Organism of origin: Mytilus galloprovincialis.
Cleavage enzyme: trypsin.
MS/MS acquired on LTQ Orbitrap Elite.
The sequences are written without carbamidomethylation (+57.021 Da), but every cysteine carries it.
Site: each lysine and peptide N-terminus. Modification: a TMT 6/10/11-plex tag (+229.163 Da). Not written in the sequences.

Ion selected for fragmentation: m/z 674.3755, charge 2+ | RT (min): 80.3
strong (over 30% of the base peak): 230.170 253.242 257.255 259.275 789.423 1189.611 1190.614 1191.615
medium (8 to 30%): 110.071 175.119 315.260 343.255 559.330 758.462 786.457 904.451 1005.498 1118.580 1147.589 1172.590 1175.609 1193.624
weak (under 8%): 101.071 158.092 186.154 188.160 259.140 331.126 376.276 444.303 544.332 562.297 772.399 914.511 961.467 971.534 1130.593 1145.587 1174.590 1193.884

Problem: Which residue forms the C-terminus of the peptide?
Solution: R (arginine).

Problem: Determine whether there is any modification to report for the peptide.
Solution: No, there is none to report.

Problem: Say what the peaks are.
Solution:
| m/z | ion |
|---|---|
| 175.119 | y1 +R |
| 562.297 | y5 |
| 789.423 | y7 +NL |
| 904.451 | y8 +D |
| 1005.498 | y9 +T |
| 343.255 | b1 +L |
| 444.303 | b2 +T |
| 559.330 | b3 +D |
| 786.457 | b5 +NL |
| 914.511 | b6 +Q |
| 971.534 | b7 +G |
| 158.092 | y1-NH3 |
| 259.140 | y2-NH3 |
| 772.399 | y7-NH3 |
| 315.260 | a1 |
| 758.462 | a5 |
| 331.126 | TDN internal |
| 101.071 | Imm-Q |
| 230.170 | intact tag |

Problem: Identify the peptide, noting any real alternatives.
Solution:
  LTDNLQGTTR - almost certain, 99%

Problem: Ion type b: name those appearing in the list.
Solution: b1, b2, b3, b5, b6 and b7.

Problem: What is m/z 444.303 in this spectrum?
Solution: m/z 444.303, ion b2, the first 2 residues (LT), charge 1+.

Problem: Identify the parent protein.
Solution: Type II protein arginine methyltransferase (MGAL_10B092795, A0A8B6BMR9), residues 8 to 17.